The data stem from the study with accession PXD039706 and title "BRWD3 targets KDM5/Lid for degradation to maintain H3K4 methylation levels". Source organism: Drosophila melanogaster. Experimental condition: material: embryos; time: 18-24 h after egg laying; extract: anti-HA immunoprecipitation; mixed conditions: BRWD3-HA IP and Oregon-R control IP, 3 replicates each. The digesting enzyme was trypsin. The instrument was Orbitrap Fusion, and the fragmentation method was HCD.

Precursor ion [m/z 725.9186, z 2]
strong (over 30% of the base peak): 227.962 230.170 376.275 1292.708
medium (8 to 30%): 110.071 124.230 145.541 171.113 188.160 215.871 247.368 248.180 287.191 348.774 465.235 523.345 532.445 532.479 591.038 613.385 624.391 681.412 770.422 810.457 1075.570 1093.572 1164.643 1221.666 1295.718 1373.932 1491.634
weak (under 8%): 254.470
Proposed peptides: {"(+229.16)-GPSGLEGTFK(+229.16)": "99%"}
Modifications: a TMT 6/10/11-plex tag on the N-terminus and a TMT 6/10/11-plex tag on K10
Chemical formula: C60[13C]8H109N13[15N]2O19
Monoisotopic mass: 1449.8233 Da
Share of listed intensity explained: 46%
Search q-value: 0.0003
Species: Drosophila melanogaster
Precursor neutral mass: 1449.823 Da
Order not shown by the fragments: P2-L5
Peak annotations:
- tag ion, 230.170
- y1, 376.275
- b1, 287.191
- y4, 681.412
- b6, 770.422
- y5, 810.457
- y9, 1164.643
- y2, 523.345
- y3, 624.391
- b9, 1075.570